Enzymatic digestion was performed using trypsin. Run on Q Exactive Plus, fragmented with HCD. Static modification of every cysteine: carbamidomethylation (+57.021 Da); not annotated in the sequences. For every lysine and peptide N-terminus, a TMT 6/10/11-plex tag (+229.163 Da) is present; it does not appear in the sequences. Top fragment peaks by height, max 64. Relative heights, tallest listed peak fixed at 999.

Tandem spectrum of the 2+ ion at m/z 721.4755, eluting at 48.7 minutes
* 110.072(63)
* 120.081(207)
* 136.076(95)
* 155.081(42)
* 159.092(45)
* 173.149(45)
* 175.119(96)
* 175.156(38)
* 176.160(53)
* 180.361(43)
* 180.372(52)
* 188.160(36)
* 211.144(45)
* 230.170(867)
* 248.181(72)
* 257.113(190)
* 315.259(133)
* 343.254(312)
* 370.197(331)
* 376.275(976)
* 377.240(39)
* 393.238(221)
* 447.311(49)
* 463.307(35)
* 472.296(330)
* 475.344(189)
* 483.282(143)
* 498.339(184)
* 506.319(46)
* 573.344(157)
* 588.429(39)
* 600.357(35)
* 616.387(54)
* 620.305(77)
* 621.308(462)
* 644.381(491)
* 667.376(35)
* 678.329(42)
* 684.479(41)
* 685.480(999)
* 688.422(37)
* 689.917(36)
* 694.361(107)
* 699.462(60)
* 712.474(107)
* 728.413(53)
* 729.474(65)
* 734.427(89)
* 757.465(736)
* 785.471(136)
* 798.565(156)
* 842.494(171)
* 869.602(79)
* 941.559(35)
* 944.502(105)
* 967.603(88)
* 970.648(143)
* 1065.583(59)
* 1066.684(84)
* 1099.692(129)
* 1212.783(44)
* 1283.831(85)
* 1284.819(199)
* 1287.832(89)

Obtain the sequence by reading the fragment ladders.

From precursor m/z 721.4755 and charge 2+, the neutral mass comes to 1440.936 Da.

y ions read from the C-terminal end; the starting point is water plus a proton (19.018):
y1 376.275: +357.257 = K(+229.16)
y2 475.344: +99.069 = V
y3 588.429: +113.085 = L/I
y4 685.480: +97.051 = P
y5 798.565: +113.085 = L/I
y6 869.602: +71.037 = A
y7 970.648: +101.046 = T
y8 1099.692: +129.044 = E
From the end of the y ladder to the whole peptide (MH+): 342.25 = L/I with the terminal +229.16

Series: b; read from: N-terminus; start: a proton (1.007):
b1 343.254: +342.247 = L/I with the terminal +229.16
b2 472.296: +129.042 = E
b3 573.344: +101.048 = T
b4 644.381: +71.037 = A
b5 757.465: +113.084 = L/I
b7 967.603: +210.138 = perhaps L/I + P (order unknown)
From the final b ion to the whole peptide (MH+ minus water): 456.33 = perhaps K(+229.16) + V (order unknown)

Matched peptide: LETALPLVK. Calculated mass: 1440.932 Da. Caveat: nothing in these steps tells L from I.

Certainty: firm, 99%
Explained peaks: 376.275 (y1 +K); 475.344 (y2 +V); 588.429 (y3 +L); 685.480 (y4 +P); 798.565 (y5 +L); 869.602 (y6 +A); 970.648 (y7 +T); 1099.692 (y8 +E); 343.254 (b1 +L); 472.296 (b2 +E); 573.344 (b3 +T); 644.381 (b4 +A); 757.465 (b5 +L); 967.603 (b7 +PL); 315.259 (a1); 616.387 (a4); 729.474 (a5); 712.474 (precursor-H2O++); 211.144 (internal-LP); 230.170 (tag ion)